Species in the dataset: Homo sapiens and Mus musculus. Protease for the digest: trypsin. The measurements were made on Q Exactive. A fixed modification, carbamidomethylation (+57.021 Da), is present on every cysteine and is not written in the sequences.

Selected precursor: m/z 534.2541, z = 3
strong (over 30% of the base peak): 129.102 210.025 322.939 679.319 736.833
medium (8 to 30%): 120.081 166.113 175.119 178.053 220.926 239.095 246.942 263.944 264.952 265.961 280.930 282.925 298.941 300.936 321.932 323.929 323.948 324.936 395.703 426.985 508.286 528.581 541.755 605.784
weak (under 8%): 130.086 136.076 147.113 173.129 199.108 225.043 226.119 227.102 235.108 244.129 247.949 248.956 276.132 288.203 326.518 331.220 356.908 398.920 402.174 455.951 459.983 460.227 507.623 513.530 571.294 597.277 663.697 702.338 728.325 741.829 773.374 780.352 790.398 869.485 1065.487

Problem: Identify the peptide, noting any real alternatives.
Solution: KDFQYEAMQERR 99%

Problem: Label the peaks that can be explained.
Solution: 120.081 (Imm-F), 136.076 (Imm-Y), 166.113 (y2++), 175.119 (y1), 226.119 (b2-H2O), 227.102 (b2-NH3), 244.129 (b2), 331.220 (y2), 395.703 (y6++), 460.227 (y7++), 528.581 (precursor-NH3+++), 541.755 (y8++), 571.294 (y4-NH3), 597.277 (y9-NH3++), 605.784 (y9++), 679.319 (y10++), 702.338 (y5-NH3), 728.325 (y11-NH3++), 736.833 (y11++), 773.374 (y6-NH3), 790.398 (y6)

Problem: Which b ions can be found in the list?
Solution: b2.